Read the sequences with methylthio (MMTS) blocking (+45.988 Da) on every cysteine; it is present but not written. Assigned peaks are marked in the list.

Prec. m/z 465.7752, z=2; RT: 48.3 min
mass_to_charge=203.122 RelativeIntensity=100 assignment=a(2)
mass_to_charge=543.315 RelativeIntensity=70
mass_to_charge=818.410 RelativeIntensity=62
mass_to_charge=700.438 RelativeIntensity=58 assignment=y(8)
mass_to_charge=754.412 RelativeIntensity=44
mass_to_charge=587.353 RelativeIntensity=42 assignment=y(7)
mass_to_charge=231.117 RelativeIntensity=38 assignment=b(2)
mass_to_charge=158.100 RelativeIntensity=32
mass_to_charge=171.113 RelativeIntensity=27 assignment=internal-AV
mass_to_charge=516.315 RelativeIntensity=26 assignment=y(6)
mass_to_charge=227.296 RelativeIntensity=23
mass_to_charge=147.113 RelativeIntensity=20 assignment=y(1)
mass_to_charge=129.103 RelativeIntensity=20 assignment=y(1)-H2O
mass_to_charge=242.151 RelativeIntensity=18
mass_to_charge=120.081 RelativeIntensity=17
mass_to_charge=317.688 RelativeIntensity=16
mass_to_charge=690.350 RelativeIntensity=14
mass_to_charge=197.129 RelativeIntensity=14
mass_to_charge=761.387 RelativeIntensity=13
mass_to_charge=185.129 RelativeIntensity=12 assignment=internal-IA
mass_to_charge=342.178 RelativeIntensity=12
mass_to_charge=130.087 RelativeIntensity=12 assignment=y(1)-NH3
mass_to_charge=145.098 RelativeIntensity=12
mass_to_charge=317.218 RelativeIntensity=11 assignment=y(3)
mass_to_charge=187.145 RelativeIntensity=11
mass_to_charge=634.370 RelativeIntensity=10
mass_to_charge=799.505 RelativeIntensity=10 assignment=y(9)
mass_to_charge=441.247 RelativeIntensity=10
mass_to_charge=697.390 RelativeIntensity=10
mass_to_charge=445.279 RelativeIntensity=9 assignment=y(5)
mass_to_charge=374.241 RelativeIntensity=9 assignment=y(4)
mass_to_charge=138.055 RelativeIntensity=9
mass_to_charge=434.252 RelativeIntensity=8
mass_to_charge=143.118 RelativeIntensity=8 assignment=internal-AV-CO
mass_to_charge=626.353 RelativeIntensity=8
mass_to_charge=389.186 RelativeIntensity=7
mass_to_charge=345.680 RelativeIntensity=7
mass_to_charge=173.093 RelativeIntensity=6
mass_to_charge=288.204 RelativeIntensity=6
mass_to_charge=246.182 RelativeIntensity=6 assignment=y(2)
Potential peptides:
1) MVIAAAGAVK (99%)
Modifications: none
Monoisotopic mass: 929.5368 Da
Precursor mass error: -1.0 ppm
Bond coverage: 9 of 9
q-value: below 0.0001
Neutral mass: 929.536 Da
Residues the ladder does not order: none

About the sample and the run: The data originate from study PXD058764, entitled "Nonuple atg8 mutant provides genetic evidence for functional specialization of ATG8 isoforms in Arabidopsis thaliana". Sample origin: Arabidopsis thaliana. Digestion enzyme: trypsin. Instrument and fragmentation method: Orbitrap Exploris 480, HCD.